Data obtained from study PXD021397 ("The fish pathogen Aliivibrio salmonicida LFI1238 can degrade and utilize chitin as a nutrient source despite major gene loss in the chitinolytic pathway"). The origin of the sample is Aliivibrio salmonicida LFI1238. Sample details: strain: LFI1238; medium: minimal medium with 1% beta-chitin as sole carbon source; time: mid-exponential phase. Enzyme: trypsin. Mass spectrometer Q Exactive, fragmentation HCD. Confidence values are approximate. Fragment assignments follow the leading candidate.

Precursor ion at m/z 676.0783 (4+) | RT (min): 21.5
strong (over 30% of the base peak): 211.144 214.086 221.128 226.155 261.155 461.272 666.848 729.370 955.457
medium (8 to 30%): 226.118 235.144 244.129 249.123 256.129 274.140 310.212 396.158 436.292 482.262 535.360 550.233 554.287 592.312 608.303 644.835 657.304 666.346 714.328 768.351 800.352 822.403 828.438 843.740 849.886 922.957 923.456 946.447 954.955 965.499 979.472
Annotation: y2+ +NK = 261.155, y4+ +SL = 461.272, y5+ +M = 592.312, y6+ +H = 729.370, y7+ +V = 828.438, y8+ +H = 965.499, y12++ = 657.304, y13++ +N = 714.328, y15++ +GD = 800.352, y16++ +V = 849.886, y18++ +PL = 954.955, y23+++ = 843.740, b3+ +TAT = 274.140, y2-NH3+ = 244.129, y15-CH4SO++ = 768.351, y18-CH4SO++ = 922.957, y18-NH3++ = 946.447, b3-H2O+ = 256.129, b5-H2O+ = 550.233, PLV internal = 310.212, TFM(+15.99) internal = 396.158, PKPL internal = 436.292, PLVGD internal = 482.262, PKPLV internal = 535.360, y18-CH4SO++ M+1 = 923.456, y18++ M+1 = 955.457
Interpretation: TATFM(+15.99)PKPLVGDNGSGM(+15.99)HVHMSLNK - 99%
Precursor error: +0.7 ppm
Share of listed intensity explained: 57%
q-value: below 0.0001
Protein match: Glutamine synthetase (glnA, B6EGQ9)
Position in protein: 253-277
Organism: Aliivibrio salmonicida
Order taken from the database: T1-A2, F4-K7, P8-L9, G11-D12, G14-M17, S22-L23, N24-K25